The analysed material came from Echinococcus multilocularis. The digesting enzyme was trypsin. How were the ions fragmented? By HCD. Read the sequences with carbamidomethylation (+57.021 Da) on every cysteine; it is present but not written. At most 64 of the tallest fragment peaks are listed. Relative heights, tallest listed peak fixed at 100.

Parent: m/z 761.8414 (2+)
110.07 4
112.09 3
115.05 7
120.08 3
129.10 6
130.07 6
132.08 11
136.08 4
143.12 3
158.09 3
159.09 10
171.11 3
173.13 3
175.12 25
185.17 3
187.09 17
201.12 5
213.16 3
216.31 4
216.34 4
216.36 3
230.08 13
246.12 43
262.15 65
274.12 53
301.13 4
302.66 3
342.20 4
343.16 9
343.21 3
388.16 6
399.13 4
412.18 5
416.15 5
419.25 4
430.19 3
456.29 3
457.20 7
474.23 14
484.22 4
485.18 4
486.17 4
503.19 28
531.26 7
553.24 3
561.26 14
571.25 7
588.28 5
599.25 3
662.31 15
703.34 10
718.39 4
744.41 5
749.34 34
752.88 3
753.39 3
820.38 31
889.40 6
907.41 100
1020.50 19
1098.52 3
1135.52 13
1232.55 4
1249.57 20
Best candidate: SWNDISASTSPDSR [99%]
Molecular formula: C62H95N19O26
Calculated mass: 1521.6696 Da
Precursor error: -0.9 ppm
Share of listed intensity explained: 77%
Backbone bonds with an ion: 11 of 13
Residues whose order the peaks leave open: S1-W2, P11-D12
Interpreted peaks:
907.41 → y9
262.15 → y2
274.12 → b2
246.12 → a2
749.34 → y7
820.38 → y8
503.19 → b4
175.12 → y1
1249.57 → y12
1020.50 → y10
662.31 → y6
474.23 → y4
561.26 → y5
230.08 → internal ND
1135.52 → y11
159.09 → Imm-W
343.16 → internal NDI
457.20 → y4-NH3
889.40 → y9-H2O
388.16 → b3
201.12 → internal IS
486.17 → b4-NH3
1232.55 → y12-NH3
301.13 → internal WN
485.18 → b4-H2O
112.09 → Imm-R-NH3
158.09 → y1-NH3
599.25 → b5-NH3
173.13 → internal IS-CO
430.19 → internal NDIS